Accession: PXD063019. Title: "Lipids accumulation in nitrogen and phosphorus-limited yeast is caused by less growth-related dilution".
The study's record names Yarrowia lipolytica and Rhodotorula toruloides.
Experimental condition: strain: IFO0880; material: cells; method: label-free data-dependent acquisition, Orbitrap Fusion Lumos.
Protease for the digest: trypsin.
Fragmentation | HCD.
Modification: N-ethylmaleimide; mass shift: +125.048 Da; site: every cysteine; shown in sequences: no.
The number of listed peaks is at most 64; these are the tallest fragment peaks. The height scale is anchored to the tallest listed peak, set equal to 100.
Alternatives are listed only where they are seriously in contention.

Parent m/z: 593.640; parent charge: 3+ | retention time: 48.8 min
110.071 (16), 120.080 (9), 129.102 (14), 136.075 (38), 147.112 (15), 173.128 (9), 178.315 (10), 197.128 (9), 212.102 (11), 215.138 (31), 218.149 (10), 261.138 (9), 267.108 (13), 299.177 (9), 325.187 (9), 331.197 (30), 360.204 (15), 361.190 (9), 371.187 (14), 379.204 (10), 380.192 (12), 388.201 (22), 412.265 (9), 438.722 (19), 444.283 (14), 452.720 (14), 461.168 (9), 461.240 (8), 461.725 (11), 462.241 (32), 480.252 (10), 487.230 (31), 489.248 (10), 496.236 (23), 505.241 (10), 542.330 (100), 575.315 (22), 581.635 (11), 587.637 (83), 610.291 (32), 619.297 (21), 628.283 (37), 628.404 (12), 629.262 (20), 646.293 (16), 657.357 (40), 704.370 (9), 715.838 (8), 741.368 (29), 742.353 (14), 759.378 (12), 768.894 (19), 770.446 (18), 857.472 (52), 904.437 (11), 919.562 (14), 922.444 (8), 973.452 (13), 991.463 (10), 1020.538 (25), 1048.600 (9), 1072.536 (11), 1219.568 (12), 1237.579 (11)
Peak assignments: 147.112 is y1, 218.149 is y2, 542.330 is y5, 657.357 is y6, 770.446 is y7, 857.472 is y8, 1020.538 is y9, 704.370 is y12 2+, 768.894 is y13 2+, 646.293 is b5, 759.378 is b6, 380.192 is b6 2+, 922.444 is b7, 461.725 is b7 2+, 505.241 is b8 2+, 1237.579 is b10, 619.297 is b10 2+, 129.102 is y1-H2O, 628.283 is b5-H2O, 741.368 is b6-H2O, 371.187 is b6-H2O 2+, 904.437 is b7-H2O, 452.720 is b7-H2O 2+, 991.463 is b8-H2O, 496.236 is b8-H2O 2+, 1219.568 is b10-H2O, 610.291 is b10-H2O 2+, 715.838 is b12-H2O 2+, 215.138 is a2, 587.637 is precursor-H2O 3+, 212.102 is internal PN, 267.108 is internal EH, 325.187 is internal PNL, 110.071 is immonium H, 136.075 is immonium Y
Sequence: ELEHHLYSIDPNLAK 0.99
Calculated mass: 1777.8999 Da
Matched intensity: 66%
Bond coverage: 10 of 14
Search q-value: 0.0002
Order taken from the database: E1-L2, P11-L13